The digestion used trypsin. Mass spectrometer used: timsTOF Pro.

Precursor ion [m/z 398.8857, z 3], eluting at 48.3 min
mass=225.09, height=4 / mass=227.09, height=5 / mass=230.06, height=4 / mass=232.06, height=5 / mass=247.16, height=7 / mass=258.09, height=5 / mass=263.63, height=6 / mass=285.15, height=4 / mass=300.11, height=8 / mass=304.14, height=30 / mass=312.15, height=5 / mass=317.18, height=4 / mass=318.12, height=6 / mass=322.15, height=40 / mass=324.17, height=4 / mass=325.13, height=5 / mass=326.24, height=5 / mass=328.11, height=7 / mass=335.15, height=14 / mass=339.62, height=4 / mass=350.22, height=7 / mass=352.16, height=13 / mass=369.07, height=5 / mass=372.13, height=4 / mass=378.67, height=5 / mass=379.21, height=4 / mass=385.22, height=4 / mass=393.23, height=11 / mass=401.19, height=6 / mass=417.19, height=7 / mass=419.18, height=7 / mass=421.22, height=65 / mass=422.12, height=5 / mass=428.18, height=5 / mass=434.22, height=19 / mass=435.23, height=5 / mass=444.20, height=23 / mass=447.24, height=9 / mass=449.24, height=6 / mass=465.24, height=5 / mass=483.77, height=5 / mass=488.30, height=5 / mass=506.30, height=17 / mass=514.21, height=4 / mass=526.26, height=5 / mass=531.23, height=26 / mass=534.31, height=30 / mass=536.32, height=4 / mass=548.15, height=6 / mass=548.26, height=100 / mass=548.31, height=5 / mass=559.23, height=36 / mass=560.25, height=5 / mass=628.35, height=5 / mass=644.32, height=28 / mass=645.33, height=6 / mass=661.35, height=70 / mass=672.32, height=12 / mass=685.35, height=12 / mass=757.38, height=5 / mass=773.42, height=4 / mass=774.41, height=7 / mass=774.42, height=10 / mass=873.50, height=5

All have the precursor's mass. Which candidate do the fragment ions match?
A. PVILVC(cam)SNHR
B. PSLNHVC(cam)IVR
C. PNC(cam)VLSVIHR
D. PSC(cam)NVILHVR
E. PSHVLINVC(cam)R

PSHVLINVC(cam)R, candidate E. Number of matched b and y ions: 0 for A, 1 for B, 0 for C, 0 for D and 9 for E.

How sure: confident
Peak labels: b3-H2O+ 304.14; y2-NH3+ 318.12; b3+ 322.15; internal-SHV 324.17; internal-VLI 326.24; y2+ 335.15; internal-HVL 350.22; y3-NH3+ 417.19; b4+ 421.22; y3+ 434.22; y4-NH3+ 531.23; b5+ 534.31; y4+ 548.26; y5-NH3+ 644.32; y5+ 661.35; y6+ 774.42; y7+ 873.50